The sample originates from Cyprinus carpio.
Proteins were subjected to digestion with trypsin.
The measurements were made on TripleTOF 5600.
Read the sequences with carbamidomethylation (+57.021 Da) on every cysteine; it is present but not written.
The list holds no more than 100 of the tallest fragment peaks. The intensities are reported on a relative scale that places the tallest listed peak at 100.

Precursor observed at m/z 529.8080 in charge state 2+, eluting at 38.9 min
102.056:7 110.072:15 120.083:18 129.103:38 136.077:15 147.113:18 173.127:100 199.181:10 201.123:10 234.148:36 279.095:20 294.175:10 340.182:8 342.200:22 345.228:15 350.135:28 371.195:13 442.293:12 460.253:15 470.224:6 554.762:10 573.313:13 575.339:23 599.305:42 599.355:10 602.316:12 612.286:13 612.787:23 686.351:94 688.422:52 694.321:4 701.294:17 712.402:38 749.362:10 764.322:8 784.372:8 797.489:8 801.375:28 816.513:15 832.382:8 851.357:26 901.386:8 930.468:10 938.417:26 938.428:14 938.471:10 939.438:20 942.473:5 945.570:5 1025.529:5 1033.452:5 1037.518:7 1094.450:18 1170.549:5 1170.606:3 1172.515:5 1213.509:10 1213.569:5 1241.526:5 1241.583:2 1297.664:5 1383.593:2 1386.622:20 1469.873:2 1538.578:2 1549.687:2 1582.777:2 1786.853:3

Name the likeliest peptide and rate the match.
[Acetyl]-AEKLDLISK
Reliability: secure, 99%
Other candidates: none in contention

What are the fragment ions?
{"688.422": "y6", "599.305": "b5", "129.103": "y1-H2O", "234.148": "y2", "575.339": "y5", "147.113": "y1", "816.513": "y7", "371.195": "b3", "102.056": "imm E", "945.570": "y8"}

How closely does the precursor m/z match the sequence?
Error in ppm: -0.5 (calculated m/z 529.8082).

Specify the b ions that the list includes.
b3 and b5.

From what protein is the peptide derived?
Adenine phosphoribosyltransferase (aprt, A0A8C1L4E7), residues 2 to 10.